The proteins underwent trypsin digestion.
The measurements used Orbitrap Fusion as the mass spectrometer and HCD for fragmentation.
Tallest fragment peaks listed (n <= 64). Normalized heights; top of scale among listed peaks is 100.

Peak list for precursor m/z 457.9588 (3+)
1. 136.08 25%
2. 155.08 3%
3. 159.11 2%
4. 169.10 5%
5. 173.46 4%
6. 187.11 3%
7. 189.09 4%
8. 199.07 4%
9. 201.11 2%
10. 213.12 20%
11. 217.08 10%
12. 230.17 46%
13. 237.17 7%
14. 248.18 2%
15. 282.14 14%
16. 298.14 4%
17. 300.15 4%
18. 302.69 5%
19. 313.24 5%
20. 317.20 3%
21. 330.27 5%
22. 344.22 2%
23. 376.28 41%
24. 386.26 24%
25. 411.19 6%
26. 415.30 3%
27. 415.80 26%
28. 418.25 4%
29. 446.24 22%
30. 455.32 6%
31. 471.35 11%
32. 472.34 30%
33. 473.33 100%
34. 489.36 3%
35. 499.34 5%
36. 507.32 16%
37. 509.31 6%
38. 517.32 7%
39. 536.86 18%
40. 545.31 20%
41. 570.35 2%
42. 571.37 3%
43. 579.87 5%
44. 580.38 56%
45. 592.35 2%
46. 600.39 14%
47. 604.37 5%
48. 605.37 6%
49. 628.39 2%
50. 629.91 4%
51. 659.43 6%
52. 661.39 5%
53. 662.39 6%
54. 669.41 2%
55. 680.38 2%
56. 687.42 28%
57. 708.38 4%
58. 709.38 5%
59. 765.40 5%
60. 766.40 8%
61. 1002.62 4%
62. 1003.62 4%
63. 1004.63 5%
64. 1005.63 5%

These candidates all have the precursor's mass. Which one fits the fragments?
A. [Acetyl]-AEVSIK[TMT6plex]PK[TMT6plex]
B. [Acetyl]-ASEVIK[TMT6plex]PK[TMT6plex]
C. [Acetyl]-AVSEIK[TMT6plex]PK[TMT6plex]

Option C, [Acetyl]-AVSEIK[TMT6plex]PK[TMT6plex].

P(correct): 99%
Peak labels: int VS-CO = 159.11, int VS-H2O = 169.10, int VS = 187.11, int SE-CO = 189.09, int SE-H2O = 199.07, b2 = 213.12, int SE = 217.08, cleaved tag = 230.17, y2^2 = 237.17, b3-H2O = 282.14, b3 = 300.15, y1 = 376.28, b4-H2O = 411.19, y3^2 = 415.80, y2-H2O = 455.32, int IK[TMT6plex] = 471.35, y4^2 = 472.34, y2 = 473.33, y5^2 = 536.86, y6-H2O^2 = 571.37, y6^2 = 580.38, int EIK[TMT6plex] = 600.39, y7^2 = 629.91, int SEIK[TMT6plex] = 687.42
Apparently also in the isolation window: [TMT6plex]-SEVYGPMK[TMT6plex], 3+, precursor 456.92. Ions: b2 = 446.24, y2 = 507.32, b3 = 545.31, y3 = 604.37, y4 = 661.39, b4 = 708.38, b5 = 765.40